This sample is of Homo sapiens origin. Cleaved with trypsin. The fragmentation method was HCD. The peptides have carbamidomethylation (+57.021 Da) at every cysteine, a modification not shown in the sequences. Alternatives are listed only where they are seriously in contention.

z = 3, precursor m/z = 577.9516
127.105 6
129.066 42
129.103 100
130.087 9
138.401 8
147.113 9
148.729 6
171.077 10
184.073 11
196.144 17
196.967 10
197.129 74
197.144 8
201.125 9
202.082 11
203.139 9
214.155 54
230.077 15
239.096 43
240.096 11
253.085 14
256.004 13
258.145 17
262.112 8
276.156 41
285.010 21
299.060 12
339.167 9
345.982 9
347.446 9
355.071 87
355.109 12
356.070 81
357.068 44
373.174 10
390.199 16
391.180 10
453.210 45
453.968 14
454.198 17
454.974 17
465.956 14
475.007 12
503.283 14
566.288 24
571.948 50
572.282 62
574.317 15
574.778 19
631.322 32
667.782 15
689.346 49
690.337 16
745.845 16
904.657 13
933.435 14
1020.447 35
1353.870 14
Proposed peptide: QINDLKSEN(+0.98)DALNEK [firm]
PTMs: deamidation on N9; Formula: C71H118N20O30; Monoisotopic mass: 1730.8323 Da; Precursor error: +0.4 ppm; Matched intensity: 47%; Cleavages seen: 10 of 14; Taxon: Homo sapiens
Peak labels: 129.103 -> y1-18, 130.087 -> y1-17, 147.113 -> y1, 214.155 -> a2, 258.145 -> y2-18, 276.156 -> y2, 339.167 -> b3-17, 373.174 -> y3-17, 390.199 -> y3, 453.210 -> b4-18, 454.198 -> b4-17, 503.283 -> y4, 566.288 -> b5-18, 571.948 -> parent-18^3, 572.282 -> parent-17^3, 574.317 -> y5, 574.778 -> y10^2, 631.322 -> y11^2, 689.346 -> y6, 745.845 -> y13^2, 1020.447 -> y9